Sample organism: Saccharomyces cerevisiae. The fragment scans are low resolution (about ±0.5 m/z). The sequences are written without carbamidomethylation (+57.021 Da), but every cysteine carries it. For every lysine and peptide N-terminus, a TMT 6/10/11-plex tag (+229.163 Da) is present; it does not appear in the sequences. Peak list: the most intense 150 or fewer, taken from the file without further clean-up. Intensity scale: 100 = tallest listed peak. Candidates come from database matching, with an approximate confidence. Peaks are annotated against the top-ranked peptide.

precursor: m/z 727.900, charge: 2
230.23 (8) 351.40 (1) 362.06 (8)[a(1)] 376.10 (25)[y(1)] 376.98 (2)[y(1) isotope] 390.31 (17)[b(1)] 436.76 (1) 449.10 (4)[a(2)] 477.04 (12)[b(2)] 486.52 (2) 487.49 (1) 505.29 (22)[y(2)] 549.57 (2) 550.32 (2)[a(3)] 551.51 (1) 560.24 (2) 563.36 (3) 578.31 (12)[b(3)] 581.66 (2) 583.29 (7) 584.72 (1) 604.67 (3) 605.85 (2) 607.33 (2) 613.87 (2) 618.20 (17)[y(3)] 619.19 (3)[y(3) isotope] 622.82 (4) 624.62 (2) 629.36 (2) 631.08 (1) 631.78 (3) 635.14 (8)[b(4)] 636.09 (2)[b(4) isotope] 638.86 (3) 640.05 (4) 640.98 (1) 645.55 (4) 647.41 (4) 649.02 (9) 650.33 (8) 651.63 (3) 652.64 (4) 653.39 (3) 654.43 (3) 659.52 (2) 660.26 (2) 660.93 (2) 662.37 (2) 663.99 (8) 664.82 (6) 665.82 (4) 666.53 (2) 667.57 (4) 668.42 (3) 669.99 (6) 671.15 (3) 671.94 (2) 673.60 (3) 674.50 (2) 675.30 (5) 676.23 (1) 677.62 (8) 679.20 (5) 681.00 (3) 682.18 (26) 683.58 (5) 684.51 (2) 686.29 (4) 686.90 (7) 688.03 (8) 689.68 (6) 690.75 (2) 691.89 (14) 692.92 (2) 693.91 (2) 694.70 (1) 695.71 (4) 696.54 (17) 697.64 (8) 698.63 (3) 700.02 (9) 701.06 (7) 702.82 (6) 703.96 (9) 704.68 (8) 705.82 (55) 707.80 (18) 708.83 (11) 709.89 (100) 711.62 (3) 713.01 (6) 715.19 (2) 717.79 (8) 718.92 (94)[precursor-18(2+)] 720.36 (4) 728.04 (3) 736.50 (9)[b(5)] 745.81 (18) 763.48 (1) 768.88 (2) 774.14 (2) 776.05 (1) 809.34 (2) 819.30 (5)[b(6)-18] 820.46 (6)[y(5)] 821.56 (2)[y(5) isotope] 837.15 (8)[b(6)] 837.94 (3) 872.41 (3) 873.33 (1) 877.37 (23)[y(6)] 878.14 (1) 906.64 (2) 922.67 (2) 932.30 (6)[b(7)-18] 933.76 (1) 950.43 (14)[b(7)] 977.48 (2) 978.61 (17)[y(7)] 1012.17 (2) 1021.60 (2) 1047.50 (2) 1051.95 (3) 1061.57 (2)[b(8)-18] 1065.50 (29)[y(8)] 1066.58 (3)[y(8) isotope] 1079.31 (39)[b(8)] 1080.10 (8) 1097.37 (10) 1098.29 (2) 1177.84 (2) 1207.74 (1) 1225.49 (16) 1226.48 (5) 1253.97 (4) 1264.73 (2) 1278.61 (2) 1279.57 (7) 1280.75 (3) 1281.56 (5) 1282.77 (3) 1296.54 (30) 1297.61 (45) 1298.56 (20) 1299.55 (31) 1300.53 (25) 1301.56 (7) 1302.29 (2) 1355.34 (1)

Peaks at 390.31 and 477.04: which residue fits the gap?
The distance between the peaks is 86.73, which fits the residue mass of serine (S), 87.03.

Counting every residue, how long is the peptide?
The peptide is 9 residues long.

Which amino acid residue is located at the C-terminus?
K (lysine).

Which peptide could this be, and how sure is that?
CSTGTTLEK
Match probability: 99%

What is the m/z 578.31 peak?
The peak at m/z 578.31 comes from b(3), that is, the first 3 residues (CST), charge 1+.

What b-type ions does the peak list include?
b1, b2, b3, b4, b5, b6, b7 and b8.

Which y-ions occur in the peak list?
y1, y2, y3, y5, y6, y7 and y8.